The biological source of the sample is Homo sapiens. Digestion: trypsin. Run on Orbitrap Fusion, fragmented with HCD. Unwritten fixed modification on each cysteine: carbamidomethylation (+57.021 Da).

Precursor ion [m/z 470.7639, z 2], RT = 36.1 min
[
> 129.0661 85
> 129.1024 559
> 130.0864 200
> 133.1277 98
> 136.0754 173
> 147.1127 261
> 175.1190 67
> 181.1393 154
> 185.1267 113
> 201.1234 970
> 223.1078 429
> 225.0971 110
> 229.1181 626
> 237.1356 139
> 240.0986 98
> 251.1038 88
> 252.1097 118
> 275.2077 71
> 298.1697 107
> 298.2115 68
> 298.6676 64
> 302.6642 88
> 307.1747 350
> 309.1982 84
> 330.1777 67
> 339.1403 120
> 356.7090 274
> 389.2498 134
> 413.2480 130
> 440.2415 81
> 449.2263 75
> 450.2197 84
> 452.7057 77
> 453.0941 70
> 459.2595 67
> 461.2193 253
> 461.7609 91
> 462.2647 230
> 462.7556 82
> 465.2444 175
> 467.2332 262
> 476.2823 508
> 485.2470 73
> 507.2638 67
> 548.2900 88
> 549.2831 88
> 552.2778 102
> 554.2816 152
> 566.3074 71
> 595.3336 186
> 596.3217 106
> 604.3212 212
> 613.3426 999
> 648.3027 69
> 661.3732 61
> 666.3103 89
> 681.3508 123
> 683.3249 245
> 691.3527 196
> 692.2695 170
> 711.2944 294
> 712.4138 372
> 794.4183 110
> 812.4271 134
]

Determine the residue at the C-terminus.
Lysine (K)

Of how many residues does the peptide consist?
It contains 8 residues.

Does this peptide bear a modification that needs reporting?
Negative.

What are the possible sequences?
DLVHSNKK
Conf.: 0.99

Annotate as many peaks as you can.
613.3426 is y5 | 201.1234 is a2 | 229.1181 is b2 | 129.1024 is y1-18 | 476.2823 is y4 | 712.4138 is y6 | 307.1747 is y5^2 | 356.7090 is y6^2 | 467.2332 is HSNK internal | 147.1127 is y1 | 130.0864 is y1-17 | 595.3336 is y5-18 | 465.2444 is b4 | 237.1356 is VH internal | 389.2498 is y3 | 413.2480 is y7^2 | 339.1403 is HSN internal | 794.4183 is b7 | 225.0971 is HS internal | 298.1697 is y5-18^2 | 596.3217 is y5-17 | 552.2778 is b5 | 461.7609 is prec-18^2 | 275.2077 is y2 | 648.3027 is b6-18 | 459.2595 is y4-17 | 330.1777 is SNK internal

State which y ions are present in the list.
y1, y2, y3, y4, y5, y6 and y7.

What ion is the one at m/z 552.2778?
m/z 552.2778 represents b5, namely the first 5 residues (DLVHS), charge 1+.

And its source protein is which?
Thyroid hormone receptor-associated protein 3 (THRAP3, Q9Y2W1), residues 596 to 603.

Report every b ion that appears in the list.
b2, b4, b5 and b7.